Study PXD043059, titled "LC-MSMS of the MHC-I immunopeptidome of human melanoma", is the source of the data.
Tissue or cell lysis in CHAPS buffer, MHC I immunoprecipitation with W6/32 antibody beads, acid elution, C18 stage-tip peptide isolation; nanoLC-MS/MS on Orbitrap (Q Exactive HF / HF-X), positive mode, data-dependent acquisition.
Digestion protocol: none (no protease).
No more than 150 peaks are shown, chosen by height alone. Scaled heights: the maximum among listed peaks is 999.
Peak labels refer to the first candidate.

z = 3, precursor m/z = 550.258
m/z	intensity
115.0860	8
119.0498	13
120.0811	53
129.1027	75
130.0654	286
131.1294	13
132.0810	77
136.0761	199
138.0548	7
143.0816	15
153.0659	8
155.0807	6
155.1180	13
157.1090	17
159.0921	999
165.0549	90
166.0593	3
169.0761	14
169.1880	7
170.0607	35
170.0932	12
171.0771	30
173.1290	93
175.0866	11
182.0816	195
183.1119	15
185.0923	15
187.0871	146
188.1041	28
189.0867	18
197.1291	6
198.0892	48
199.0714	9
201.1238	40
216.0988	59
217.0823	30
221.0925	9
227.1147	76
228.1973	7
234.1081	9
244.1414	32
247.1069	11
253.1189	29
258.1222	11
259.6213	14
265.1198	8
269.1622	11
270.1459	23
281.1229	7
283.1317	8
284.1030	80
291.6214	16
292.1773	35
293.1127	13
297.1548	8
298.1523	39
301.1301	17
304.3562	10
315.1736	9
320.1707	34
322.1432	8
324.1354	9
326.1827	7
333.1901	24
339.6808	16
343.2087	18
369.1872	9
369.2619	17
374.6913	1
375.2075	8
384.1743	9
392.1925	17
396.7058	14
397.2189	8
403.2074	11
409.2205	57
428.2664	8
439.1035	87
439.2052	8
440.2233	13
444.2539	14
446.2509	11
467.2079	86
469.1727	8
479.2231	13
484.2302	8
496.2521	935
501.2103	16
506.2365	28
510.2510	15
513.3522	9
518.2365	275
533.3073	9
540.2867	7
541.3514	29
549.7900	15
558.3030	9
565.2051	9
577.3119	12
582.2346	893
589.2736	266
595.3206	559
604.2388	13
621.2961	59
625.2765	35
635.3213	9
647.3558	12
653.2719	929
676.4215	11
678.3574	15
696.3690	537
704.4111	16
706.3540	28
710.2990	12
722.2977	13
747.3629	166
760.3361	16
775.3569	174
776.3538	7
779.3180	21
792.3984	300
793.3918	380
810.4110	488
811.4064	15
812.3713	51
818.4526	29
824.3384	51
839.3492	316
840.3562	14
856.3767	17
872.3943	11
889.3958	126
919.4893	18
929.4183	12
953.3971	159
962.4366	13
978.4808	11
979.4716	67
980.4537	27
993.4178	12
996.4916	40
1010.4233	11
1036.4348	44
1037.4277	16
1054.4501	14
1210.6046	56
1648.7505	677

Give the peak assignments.
imm Y 136.0761 | imm W 159.0921 | TV-CO internal 173.1290 | y1 182.0816 | TV-H2O internal 183.1119 | NT-CO internal 188.1041 | NT-H2O internal 198.0892 | TV internal 201.1238 | NT internal 216.0988 | b3²⁺ 234.1081 | SR internal 244.1414 | y2 253.1189 | AW internal 258.1222 | b4²⁺ 291.6214 | a2 292.1773 | WN internal 301.1301 | b2 320.1707 | y6-H2O²⁺ 339.6808 | VSR internal 343.2087 | y3-NH3 392.1925 | y7-H2O²⁺ 396.7058 | b3-CH4SO 403.2074 | y3 409.2205 | TVSR internal 444.2539 | b3 467.2079 | y4-NH3 479.2231 | y4 496.2521 | b4-CH4SO 518.2365 | b4-NH3 565.2051 | y5-H2O 577.3119 | b4 582.2346 | b5-CH4SO 589.2736 | y5 595.3206 | a5 625.2765 | b5 653.2719 | y6-H2O 678.3574 | y6 696.3690 | b6-CH4SO 775.3569 | b6-CH4SO+i 776.3538 | y7-H2O 792.3984 | y7-NH3 793.3918 | y7 810.4110 | b6 839.3492 | b6+i 840.3562 | b7-CH4SO 889.3958 | b7 953.3971 | y8-H2O 978.4808 | y8-NH3 979.4716 | y8 996.4916 | b8-H2O 1036.4348 | b8 1054.4501 | precursor 1648.7505

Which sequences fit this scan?
RYM[+15.9949]DAWNTVSRAY (prob. 99%)

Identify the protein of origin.
Mitochondrial import inner membrane translocase subunit Tim13 (TIMM13, Q9Y5L4), residues 72 to 84.

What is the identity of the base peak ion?
m/z 159.0921 represents imm W, namely the immonium ion of tryptophan.

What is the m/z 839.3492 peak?
Ion b6 is the peak at m/z 839.3492: the first 6 residues (RYMDAW), charge 1+.